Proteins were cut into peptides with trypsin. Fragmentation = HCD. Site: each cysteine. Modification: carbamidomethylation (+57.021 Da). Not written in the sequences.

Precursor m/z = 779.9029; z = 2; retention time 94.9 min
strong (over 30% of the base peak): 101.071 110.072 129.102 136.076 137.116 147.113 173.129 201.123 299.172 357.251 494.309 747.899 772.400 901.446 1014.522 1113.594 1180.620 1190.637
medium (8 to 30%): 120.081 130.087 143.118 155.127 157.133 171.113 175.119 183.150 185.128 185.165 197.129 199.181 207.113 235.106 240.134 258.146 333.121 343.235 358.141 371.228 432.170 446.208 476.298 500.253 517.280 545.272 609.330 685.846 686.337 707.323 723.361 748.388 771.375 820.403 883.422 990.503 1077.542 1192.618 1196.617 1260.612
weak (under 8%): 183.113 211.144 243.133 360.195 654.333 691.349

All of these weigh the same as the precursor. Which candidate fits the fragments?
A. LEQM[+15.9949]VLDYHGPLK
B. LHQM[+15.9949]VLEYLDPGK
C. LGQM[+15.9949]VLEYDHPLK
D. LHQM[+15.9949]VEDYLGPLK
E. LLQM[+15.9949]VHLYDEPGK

Answer: C
Series b and y, matched ions: 4 for A, 3 for B, 14 for C, 4 for D and 2 for E.

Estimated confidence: secure
Peak identities:
y1: 147.113
y3: 357.251
y4: 494.309
y5: 609.330
y6: 772.400
y7: 901.446
y8: 1014.522
y9: 1113.594
y10: 1260.612
y12(2+): 723.361
b2: 171.113
b3: 299.172
b4: 446.208
b5: 545.272
y1-18: 129.102
y1-17: 130.087
y4-18: 476.298
y7-18: 883.422
y11-18(2+): 685.846
y11-17(2+): 686.337
a2: 143.118
a5: 517.280
precursor-64(2+): 747.899
precursor-17(2+): 771.375
PL-28 internal: 183.150
PL internal: 211.144
LE internal: 243.133
GQM[+15.9949] internal: 333.121
M[+15.9949]VL internal: 360.195
imm(Q): 101.071
imm(H): 110.072
imm(Y): 136.076